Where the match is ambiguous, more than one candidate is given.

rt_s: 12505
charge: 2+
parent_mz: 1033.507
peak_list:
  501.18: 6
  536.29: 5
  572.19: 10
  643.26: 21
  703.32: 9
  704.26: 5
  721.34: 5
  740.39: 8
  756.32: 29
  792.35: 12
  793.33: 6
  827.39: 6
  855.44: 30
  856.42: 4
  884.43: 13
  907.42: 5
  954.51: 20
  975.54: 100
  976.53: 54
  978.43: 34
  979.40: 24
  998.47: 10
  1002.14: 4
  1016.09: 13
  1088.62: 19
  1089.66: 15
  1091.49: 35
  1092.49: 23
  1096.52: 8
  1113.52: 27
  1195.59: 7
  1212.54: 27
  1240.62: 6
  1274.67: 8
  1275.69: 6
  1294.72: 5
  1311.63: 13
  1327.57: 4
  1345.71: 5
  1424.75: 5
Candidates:
  [Acetyl]-SDEFSLADALPEQSSAK[TMT6plex], highly likely
PTMs: acetylation on the N-terminus and a TMT 6/10/11-plex tag on K17
Calculated monoisotopic mass: 2065.0054 Da
Cleavages seen: 5 of 16
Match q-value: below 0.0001
Residues whose order the peaks leave open: S1-L6, P11-K17
Fragment ions: 975.54 = y7+; 1088.62 = y8+; 1274.67 = y10+; 1345.71 = y11+; 721.34 = b6+; 792.35 = b7+; 907.42 = b8+; 978.43 = b9+; 1091.49 = b10+; 1327.57 = y11-H2O+; 703.32 = b6-H2O+; 793.33 = b7+ 13C; 976.53 = y7+ 13C; 979.40 = b9+ 13C; 1089.66 = y8+ 13C; 1092.49 = b10+ 13C; 1275.69 = y10+ 13C

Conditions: Origin (species): Rattus norvegicus. The proteins had been digested by trypsin. Setup: Orbitrap Fusion Lumos, CID. The fragment scans are low resolution (about ±0.5 m/z).